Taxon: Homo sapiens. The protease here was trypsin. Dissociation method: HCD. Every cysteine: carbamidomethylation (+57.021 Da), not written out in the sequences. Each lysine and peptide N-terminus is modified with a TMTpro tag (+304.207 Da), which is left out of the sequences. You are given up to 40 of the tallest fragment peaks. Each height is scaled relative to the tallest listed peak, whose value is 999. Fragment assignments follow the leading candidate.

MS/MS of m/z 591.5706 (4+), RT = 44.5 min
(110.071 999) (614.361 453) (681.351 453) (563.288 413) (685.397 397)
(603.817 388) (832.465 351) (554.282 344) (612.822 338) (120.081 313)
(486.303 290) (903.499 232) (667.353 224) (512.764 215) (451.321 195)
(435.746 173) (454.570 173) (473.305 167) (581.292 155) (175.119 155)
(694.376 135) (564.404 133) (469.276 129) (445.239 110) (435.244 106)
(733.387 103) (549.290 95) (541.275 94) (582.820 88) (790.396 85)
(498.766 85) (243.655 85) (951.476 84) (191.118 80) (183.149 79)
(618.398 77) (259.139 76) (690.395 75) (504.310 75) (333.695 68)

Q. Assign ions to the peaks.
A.
110.071,immonium H
614.361,y6
681.351,b10++
563.288,b8++
685.397,y7
603.817,b9-H2O++
832.465,y8
554.282,b8-H2O++
612.822,b9++
120.081,immonium F
486.303,y4
903.499,y9
512.764,b7++
454.570,b10+++
473.305,b2
175.119,y1
469.276,y4-NH3
733.387,b4
243.655,y4++
259.139,y2-NH3

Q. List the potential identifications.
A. {"PAMEGPHTVHVAFAGAPITR": "very high, 99%"}